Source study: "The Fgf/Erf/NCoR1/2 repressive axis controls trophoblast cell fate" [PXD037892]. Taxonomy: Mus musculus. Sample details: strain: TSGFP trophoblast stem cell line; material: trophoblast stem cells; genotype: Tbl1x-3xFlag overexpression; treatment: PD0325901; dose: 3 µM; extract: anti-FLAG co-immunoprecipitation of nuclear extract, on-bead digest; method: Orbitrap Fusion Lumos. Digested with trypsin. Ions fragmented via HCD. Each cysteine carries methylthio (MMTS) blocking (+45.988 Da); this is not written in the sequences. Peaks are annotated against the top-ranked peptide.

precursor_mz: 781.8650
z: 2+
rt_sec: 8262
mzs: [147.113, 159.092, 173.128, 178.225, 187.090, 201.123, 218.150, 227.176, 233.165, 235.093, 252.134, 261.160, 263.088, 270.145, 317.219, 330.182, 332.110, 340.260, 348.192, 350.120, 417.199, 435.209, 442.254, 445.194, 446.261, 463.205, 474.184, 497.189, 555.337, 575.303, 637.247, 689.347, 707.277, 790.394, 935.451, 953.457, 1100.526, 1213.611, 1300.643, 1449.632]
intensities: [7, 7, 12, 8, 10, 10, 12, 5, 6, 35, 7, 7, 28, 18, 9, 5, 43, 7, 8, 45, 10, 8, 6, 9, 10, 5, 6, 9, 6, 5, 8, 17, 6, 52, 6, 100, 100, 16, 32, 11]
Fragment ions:
147.113  y1
218.150  y2
317.219  y3
446.261  y4
575.303  y5
689.347  y6
790.394  y7
953.457  y8
1100.526  y9
1213.611  y10
1300.643  y11
1449.632  y12
263.088  b2
350.120  b3
463.205  b4
201.123  y2-NH3
935.451  y8-H2O
332.110  b3-H2O
445.194  b4-H2O
235.093  a2
435.209  a4
233.165  LF-CO internal
261.160  LF internal
330.182  SLF-H2O internal
348.192  SLF internal
474.184  TNEE internal
497.189  CSLF internal
Possible sequences: {"LCSLFYTNEEVAK": "99%"}
Monoisotopic mass: 1561.7157 Da
Backbone bonds with an ion: 12 of 12
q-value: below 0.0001
Observed mass: 1561.715 Da
Order not shown by the fragments: none